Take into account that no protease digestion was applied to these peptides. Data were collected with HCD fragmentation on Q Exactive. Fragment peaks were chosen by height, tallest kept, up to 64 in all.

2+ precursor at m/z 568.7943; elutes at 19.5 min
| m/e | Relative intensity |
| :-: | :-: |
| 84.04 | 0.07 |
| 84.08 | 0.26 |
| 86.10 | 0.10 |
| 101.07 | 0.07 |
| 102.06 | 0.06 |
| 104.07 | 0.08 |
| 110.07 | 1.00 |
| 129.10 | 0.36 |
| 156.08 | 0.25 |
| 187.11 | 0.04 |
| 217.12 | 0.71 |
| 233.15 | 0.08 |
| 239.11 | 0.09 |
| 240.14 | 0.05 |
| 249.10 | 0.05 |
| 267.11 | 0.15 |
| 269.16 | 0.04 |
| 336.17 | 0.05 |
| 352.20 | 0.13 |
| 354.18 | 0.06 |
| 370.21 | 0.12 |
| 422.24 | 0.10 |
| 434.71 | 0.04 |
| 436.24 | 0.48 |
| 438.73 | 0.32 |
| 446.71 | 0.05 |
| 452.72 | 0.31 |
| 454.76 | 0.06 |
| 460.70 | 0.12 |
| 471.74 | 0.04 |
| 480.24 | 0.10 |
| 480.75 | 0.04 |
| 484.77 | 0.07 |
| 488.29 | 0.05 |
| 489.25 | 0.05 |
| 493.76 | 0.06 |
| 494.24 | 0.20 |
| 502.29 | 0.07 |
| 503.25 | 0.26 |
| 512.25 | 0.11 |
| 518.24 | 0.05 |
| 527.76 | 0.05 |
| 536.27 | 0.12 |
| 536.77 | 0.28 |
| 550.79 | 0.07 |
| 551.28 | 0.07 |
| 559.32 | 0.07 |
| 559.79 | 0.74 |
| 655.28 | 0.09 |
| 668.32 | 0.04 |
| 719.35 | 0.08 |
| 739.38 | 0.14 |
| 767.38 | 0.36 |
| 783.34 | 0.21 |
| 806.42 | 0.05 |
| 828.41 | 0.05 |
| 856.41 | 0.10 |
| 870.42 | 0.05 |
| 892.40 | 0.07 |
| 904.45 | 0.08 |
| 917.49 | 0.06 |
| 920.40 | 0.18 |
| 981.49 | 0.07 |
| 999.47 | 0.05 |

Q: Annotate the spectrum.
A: 84.04 -> imm E-H2O, 86.10 -> imm L/I, 102.06 -> imm E, 110.07 -> imm H, 233.15 -> y2, 352.20 -> y3-H2O, 370.21 -> y3, 452.72 -> b8++, 480.24 -> b4, 494.24 -> b9-H2O++, 503.25 -> b9++, 559.79 -> precursor-H2O++, 668.32 -> b6, 739.38 -> a7, 767.38 -> b7, 904.45 -> b8

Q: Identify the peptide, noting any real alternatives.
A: REGHTSVHTL
ID confidence: 99%
Likely interfering peptide: HEM[Oxidation]QIQHPT (2+, m/z 568.76): 217.12 -> y2, 267.11 -> b2, 354.18 -> y3, 655.28 -> b5, 783.34 -> b6, 870.42 -> y7, 920.40 -> b7